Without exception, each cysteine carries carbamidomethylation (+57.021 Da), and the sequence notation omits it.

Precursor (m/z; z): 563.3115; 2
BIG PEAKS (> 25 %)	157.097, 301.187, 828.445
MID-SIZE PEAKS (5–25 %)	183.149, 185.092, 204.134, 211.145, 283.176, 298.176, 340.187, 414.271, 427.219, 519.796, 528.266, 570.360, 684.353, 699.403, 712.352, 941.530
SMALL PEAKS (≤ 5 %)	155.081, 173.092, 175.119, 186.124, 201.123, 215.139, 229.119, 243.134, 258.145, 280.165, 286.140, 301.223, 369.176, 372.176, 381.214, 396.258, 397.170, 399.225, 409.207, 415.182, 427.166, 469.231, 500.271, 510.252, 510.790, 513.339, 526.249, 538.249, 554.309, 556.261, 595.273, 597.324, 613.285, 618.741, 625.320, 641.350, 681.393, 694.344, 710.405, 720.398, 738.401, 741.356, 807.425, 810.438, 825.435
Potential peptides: {"SPLEEGVLPGK": 0.99}
Error: +0.6 ppm
Bond coverage: 9 of 10
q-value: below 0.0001
Source protein: Type 2 topoisomerase subunit B (gyrB, O67137)
Location: 401-411
Organism: Aquifex aeolicus
Stretches of unproven order: G10-K11
Explained peaks: 155.081 is int PG | 157.097 is a2 | 183.149 is int PL-CO | 185.092 is b2 | 186.124 is y2-H2O | 204.134 is y2 | 211.145 is int PL | 215.139 is int LE-CO | 243.134 is int LE | 280.165 is b3-H2O | 283.176 is y3-H2O | 286.140 is int EGV | 298.176 is b3 | 301.187 is y3 | 340.187 is int PLE | 372.176 is int LEE | 396.258 is y4-H2O | 399.225 is a4 | 409.207 is b4-H2O | 414.271 is y4 | 415.182 is int EEGV | 427.219 is b4 | 469.231 is int PLEE | 510.790 is y10-H2O++ | 513.339 is y5 | 519.796 is y10++ | 526.249 is int PLEEG | 528.266 is a5 | 538.249 is b5-H2O | 554.309 is p-H2O++ | 556.261 is b5 | 570.360 is y6 | 595.273 is b6-H2O | 613.285 is b6 | 625.320 is int PLEEGV | 681.393 is y7-H2O | 684.353 is a7 | 694.344 is b7-H2O | 699.403 is y7 | 712.352 is b7 | 807.425 is b8-H2O | 810.438 is y8-H2O | 825.435 is b8 | 828.445 is y8 | 941.530 is y9

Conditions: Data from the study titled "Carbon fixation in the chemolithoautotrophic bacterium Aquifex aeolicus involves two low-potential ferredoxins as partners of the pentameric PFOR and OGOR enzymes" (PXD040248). The sample analysed here came from Aquifex aeolicus. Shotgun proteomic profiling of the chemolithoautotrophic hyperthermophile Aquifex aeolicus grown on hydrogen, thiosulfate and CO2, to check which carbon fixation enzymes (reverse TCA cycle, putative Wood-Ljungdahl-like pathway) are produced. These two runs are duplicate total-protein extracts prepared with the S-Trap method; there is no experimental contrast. Conditions of this sample: strain: VF5; material: cells; medium: SME mineral medium with H2/CO2 and thiosulfate; time: late exponential phase; extract: soluble fraction. Proteins were digested with trypsin. Acquired on Q Exactive with HCD.